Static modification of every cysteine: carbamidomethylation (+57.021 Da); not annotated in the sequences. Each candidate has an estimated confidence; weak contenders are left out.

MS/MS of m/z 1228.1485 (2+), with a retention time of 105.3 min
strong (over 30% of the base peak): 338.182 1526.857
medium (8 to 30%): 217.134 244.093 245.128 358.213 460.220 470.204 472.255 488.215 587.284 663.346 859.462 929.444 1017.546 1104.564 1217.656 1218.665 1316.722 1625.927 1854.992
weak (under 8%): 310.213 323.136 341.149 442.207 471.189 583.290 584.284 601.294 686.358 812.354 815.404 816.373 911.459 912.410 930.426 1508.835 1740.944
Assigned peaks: y14 (1526.857), y2 (338.182), PFIND internal (587.284), y5 (663.346), y7 (859.462), y17 (1854.992), y10 (1104.564), PF internal (245.128), y11 iso1 (1218.665), y11 (1217.656), b4-H2O (470.204), PF-CO internal (217.134), b8 (929.444), b2 (244.093), y12 (1316.722), PFI internal (358.213), y9 (1017.546), a4 (460.220), b4 (488.215), y15 (1625.927), NPFI internal (472.255), y16 (1740.944), b3-H2O (323.136), b5 (601.294), y14-H2O (1508.835), b5-H2O (583.290), b4-NH3 (471.189), b8-NH3 (912.410), b7-H2O (812.354), b3 (341.149), VPI internal (310.213)
Matches: {"ENPFINDVPIVLSGTPVPLDYR": "very strong"}
PTMs: none
Formula: C113H175N27O34
Error: +1.2 ppm
Explained intensity: 95%
Organism: Solanum lycopersicum
Order not fixed by the main ion series: E1-N2, P9-I10, G14-T15, P16-V17, P18-D20, Y21-R22

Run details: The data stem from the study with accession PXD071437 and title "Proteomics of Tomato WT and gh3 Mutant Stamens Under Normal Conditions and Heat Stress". Species sampled: Solanum lycopersicum. The sample was digested using trypsin. The instrument in this experiment was Q Exactive.